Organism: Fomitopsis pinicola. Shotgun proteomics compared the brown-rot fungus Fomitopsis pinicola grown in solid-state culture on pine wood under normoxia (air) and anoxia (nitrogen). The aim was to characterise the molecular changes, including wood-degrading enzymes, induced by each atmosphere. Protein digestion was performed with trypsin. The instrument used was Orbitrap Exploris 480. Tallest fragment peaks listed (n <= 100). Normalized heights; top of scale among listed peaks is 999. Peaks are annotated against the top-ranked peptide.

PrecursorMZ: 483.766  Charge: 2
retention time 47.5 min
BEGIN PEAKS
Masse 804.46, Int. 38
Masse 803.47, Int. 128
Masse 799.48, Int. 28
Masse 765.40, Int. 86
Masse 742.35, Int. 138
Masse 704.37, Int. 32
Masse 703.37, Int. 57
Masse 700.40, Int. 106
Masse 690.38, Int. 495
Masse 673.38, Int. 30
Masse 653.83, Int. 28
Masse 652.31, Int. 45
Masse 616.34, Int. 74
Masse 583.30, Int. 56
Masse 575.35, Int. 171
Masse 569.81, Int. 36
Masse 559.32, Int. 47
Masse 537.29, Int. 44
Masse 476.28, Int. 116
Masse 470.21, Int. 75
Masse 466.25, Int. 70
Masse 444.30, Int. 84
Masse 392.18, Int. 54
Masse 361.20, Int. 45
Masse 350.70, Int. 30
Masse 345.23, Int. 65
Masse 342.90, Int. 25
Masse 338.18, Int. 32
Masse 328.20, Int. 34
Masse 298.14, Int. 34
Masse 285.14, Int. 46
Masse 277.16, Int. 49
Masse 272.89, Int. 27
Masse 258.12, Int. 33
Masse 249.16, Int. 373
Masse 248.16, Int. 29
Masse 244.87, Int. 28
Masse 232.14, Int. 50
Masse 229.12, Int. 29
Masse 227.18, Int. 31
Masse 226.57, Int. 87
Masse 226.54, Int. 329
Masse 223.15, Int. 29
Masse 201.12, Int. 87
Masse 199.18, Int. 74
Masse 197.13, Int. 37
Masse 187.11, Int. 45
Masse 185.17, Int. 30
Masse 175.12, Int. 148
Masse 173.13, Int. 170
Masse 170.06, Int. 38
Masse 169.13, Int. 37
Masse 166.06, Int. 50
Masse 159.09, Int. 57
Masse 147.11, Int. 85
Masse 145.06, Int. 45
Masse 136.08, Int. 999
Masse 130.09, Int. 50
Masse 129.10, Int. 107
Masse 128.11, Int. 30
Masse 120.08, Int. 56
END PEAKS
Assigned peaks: {"y1 +R": 175.12, "y4 +TLS": 476.28, "y5 +V": 575.35, "y6 +D": 690.38, "y7 +L": 803.47, "b2 +YL": 277.16, "b3 +D": 392.18, "a2": 249.16, "VT-CO internal": 173.13, "VT internal": 201.12, "LD internal": 229.12, "imm. Y": 136.08}
Best match: YLDVTLSR
Reliability: 0.99
Cleavages seen: 5 of 7; Protein: CTP synthase (DAEQUDRAFT_689110, A0A165R8R4); Neutral mass: 965.517 Da
Looks chimeric with: FHNALYSGDVLGR, charge 3, m/z 483.58; its peaks: y2 232.14, b2 285.14, y3 345.23, y4 444.30, b4 470.21, y5 559.32, b5 583.30, y6 616.34, y7 703.37